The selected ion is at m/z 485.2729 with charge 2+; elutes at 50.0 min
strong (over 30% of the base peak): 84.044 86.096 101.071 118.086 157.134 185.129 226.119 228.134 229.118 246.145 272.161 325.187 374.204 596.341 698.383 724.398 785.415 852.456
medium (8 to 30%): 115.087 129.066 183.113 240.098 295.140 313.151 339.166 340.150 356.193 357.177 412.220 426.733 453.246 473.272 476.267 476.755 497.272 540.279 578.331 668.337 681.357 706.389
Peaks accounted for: a(2) = 157.134 | immonium L/I = 86.096 | internal-PQ = 226.119 | b(2) = 185.129 | immonium Q = 101.071 | immonium Q-NH3 = 84.044 | y(6) = 698.383 | y(2)-H2O = 228.134 | b(6) = 596.341 | y(1) = 118.086 | y(2)-NH3 = 229.118 | b(3) = 272.161 | y(2) = 246.145 | b(7) = 724.398 | y(3) = 374.204 | internal-PQV = 325.187 | y(7) = 785.415 | b(8) = 852.456 | y(3)-H2O = 356.193 | b(5) = 497.272 | y(3)-NH3 = 357.177 | internal-PQVQ = 453.246 | internal-SPQV = 412.220 | internal-SPQ = 313.151 | b(6)-H2O = 578.331 | y(6)-NH3 = 681.357 | prec-H2O(2+) = 476.267 | y(4) = 473.272 | prec-NH3(2+) = 476.755 | internal-SPQ-H2O = 295.140 | b(7)-H2O = 706.389
Best hit: ALSPQVQQV (high)
Elemental formula: C42H72N12O14; Calculated mass: 968.5291 Da; Explained intensity: 88%; Bond coverage: 6 of 8; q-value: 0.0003; Source protein: Spectrin beta chain, non-erythrocytic 2 (SPTBN2, O15020); Location: 1851-1859; Protein's organism: Homo sapiens

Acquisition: The specimen is from Homo sapiens. Experimental condition: run type: fraction series; strain: SK-N-MC expressing HLA-A*02:01; material: cells; health: Ewing sarcoma; treatment: interferon gamma; dose: 100 IU/mL; time: 24 h; extract: HLA class I peptides (bb7.2 immunoprecipitation); fraction: 2. Digestion: none; peptides measured without protease treatment. Instrument = Orbitrap Fusion; fragmentation = HCD.